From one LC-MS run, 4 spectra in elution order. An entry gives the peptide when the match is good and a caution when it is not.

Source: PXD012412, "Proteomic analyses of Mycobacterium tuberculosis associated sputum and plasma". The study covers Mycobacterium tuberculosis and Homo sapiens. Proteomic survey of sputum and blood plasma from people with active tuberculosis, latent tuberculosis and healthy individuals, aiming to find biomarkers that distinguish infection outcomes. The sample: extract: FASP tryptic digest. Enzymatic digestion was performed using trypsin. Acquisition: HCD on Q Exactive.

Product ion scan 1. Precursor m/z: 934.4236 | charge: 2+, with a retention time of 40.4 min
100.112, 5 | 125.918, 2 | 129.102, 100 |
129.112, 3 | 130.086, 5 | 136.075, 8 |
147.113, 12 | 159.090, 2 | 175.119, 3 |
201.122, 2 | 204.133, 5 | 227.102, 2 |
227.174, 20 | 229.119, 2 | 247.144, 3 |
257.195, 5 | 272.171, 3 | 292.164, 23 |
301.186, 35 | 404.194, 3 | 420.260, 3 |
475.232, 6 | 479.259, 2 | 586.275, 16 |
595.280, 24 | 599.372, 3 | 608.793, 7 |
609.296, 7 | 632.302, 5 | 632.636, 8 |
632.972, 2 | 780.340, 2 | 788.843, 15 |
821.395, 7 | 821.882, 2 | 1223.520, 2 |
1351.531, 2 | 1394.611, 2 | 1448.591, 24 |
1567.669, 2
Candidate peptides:
#1 YKKPECQSDWQC[+71.0371]PGK: 70%
Neutral mass: 1866.833 Da
Annotation: 147.113 -> y1, 204.133 -> y2, 301.186 -> y3, 475.232 -> y4, 1351.531 -> y11, 1448.591 -> y12, 788.843 -> y13²⁺, 292.164 -> b2, 420.260 -> b3, 1567.669 -> b12, 129.102 -> y1-H2O, 130.086 -> y1-NH3, 780.340 -> y13-NH3²⁺, 227.102 -> internal PE, 257.195 -> internal KK, 136.075 -> Y immonium, 159.090 -> W immonium

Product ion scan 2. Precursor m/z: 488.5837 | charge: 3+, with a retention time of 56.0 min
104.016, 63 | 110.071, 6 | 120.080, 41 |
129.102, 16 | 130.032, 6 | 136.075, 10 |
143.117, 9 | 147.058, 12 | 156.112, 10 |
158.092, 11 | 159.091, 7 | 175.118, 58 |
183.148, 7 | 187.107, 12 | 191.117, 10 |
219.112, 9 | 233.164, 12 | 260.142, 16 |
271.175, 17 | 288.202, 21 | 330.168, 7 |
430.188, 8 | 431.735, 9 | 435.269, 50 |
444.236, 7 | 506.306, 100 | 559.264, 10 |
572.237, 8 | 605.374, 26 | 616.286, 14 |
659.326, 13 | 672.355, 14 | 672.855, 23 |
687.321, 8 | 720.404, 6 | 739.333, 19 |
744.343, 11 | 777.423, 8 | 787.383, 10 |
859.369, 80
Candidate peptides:
#1 C[+71.0371]LRDGAGDVAFIR: 70%
Neutral mass: 1462.729 Da
Annotation: 175.118 -> y1, 288.202 -> y2, 435.269 -> y3, 506.306 -> y4, 605.374 -> y5, 720.404 -> y6, 777.423 -> y7, 444.236 -> b3, 559.264 -> b4, 616.286 -> b5, 687.321 -> b6, 744.343 -> b7, 859.369 -> b8, 430.188 -> b8²⁺, 158.092 -> y1-NH3, 271.175 -> y2-NH3, 147.058 -> a1, 260.142 -> a2, 659.326 -> a6, 191.117 -> internal AF-CO, 219.112 -> internal AF, 120.080 -> F immonium

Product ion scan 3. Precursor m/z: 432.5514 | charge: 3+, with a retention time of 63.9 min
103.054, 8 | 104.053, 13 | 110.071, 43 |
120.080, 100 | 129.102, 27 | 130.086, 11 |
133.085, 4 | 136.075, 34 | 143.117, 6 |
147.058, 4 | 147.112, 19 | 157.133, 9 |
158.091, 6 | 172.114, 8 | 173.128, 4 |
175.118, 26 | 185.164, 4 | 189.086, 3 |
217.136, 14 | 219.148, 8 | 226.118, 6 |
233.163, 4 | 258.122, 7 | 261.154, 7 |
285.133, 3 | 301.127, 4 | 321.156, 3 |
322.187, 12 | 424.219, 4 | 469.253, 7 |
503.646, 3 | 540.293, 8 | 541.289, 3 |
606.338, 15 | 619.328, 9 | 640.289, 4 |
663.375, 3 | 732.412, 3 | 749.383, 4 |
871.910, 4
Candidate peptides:
#1 FVYHLSDLC[+71.0371]K: 40%
Neutral mass: 1294.632 Da
Annotation: 147.112 -> y1, 321.156 -> y2, 749.383 -> y6, 129.102 -> y1-H2O, 130.086 -> y1-NH3, 219.148 -> a2, 301.127 -> internal YH, 110.071 -> H immonium, 120.080 -> F immonium, 136.075 -> Y immonium

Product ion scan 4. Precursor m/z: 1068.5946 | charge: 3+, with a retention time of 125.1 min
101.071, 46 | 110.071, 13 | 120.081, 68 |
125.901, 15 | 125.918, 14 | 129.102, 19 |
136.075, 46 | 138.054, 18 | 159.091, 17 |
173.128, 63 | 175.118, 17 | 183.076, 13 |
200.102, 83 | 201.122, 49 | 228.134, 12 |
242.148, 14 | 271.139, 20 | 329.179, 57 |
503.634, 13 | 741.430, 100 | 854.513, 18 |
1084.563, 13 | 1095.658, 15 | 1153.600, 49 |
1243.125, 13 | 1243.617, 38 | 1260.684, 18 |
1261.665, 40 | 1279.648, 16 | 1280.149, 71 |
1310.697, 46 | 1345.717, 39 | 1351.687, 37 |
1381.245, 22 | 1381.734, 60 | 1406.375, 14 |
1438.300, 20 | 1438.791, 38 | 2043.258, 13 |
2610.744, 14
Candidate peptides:
#1 TVQIAAVVDVIRELGICPDDAAVIPIKNNR with an M+1 precursor: 90%
Calculated monoisotopic mass: 3201.7544 Da
Explained intensity: 36%
Bond coverage: 9 of 29
Protein: Prolactin-inducible protein (PIP, P12273)
Neutral mass: 3202.762 Da (M+1 peak)
Annotation: 175.118 -> y1, 741.430 -> y6, 854.513 -> y7, 1095.658 -> y10, 1260.684 -> y23²⁺, 1345.717 -> y25²⁺, 1381.245 -> y26²⁺, 201.122 -> b2, 329.179 -> b3, 173.128 -> a2, 242.148 -> internal AAV, 101.071 -> Q immonium